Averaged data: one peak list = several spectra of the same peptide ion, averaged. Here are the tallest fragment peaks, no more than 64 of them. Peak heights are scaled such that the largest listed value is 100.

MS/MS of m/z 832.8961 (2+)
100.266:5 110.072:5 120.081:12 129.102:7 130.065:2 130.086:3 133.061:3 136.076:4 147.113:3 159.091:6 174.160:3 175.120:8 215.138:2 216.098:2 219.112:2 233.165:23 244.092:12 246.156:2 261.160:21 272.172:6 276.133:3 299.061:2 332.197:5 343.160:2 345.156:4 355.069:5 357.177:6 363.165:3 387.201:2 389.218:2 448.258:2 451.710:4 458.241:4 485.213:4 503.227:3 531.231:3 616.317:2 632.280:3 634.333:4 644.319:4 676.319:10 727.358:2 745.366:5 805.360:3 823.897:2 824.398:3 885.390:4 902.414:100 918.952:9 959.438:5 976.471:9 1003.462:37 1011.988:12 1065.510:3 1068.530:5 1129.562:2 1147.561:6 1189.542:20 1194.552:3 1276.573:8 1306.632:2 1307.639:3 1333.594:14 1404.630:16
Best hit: IFAGSWTPEGNQMAR [99%]
Modifications: none | Molecular formula: C73H109N21O22S | Calculated mass: 1663.7777 Da | Matched intensity: 67% | Protein match: Formate dehydrogenase-O major subunit (fdoG, P32176) | Species: Escherichia coli | Order not fixed by the main ion series: I1-F2, G10-M13
Peak assignments: 120.08 -> imm. F, 159.09 -> imm. W, 175.12 -> y1, 216.10 -> int. AGS, 219.11 -> int. FA, 233.17 -> a2, 246.16 -> y2, 261.16 -> b2, 276.13 -> int. FAG, 332.20 -> b3, 363.17 -> int. FAGS, 389.22 -> b4, 451.71 -> y8++, 458.24 -> b5-H2O, 644.32 -> b6-H2O, 676.32 -> y6, 745.37 -> b7-H2O, 805.36 -> y7, 823.90 -> precursor-H2O++, 824.40 -> precursor-H2O++ iso1, 885.39 -> y8-NH3, 902.41 -> y8, 1003.46 -> y9, 1189.54 -> y10, 1276.57 -> y11, 1333.59 -> y12, 1404.63 -> y13

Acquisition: Source species: Escherichia coli. Fragmented by HCD.